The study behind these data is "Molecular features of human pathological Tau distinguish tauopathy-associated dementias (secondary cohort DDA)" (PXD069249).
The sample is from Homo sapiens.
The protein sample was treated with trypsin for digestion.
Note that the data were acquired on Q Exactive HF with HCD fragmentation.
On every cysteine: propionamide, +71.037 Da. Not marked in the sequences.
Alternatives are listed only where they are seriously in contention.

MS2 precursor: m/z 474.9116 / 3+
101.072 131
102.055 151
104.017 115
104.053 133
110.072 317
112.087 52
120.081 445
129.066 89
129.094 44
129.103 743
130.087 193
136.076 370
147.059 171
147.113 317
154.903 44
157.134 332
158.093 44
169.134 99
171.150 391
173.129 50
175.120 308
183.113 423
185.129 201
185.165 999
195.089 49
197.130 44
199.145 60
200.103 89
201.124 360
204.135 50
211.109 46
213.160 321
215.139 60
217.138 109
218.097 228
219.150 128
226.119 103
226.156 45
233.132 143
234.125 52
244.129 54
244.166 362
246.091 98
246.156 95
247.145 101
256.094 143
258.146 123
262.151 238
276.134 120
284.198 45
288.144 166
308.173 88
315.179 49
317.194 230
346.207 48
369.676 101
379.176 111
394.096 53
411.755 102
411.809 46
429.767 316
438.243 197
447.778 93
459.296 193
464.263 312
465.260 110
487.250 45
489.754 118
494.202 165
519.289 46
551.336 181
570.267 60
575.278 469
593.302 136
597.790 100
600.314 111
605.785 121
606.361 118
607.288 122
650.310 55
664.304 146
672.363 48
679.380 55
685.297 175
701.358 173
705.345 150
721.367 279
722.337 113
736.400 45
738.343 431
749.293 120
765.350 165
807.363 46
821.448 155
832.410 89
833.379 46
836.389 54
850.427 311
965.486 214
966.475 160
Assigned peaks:
147.113 y1 +K
244.166 y2 +P
438.243 y4 +GH
551.336 y5 +L
679.380 y7 +GA
736.400 y8 +G
965.486 y11 +DGG
570.267 y12(2+) +C
605.785 y13(2+) +A
213.160 b2 +VI
284.198 b3 +A
129.103 y1-H2O
130.087 y1-NH3
226.156 y2-H2O
185.165 a2
308.173 internal-LGH
110.072 H immonium
Candidates, best first:
1. VIACDGGGGALGHPK [firm, 99%]
Modified residues: only the fixed ones; Formula: C60H99N19O19S; Mass error: +3.1 ppm; Intensity explained: 26%; Protein match: NADH dehydrogenase [ubiquinone] iron-sulfur protein 6, mitochondrial (NDUFS6, O75380); Precursor neutral mass: 1421.713 Da
Looks chimeric with: EVTDKEQEFAAR, charge 3, m/z 474.90; its peaks: y1 175.120, y2 246.156, y3 317.194, y4 464.263, y5 593.302, y6 721.367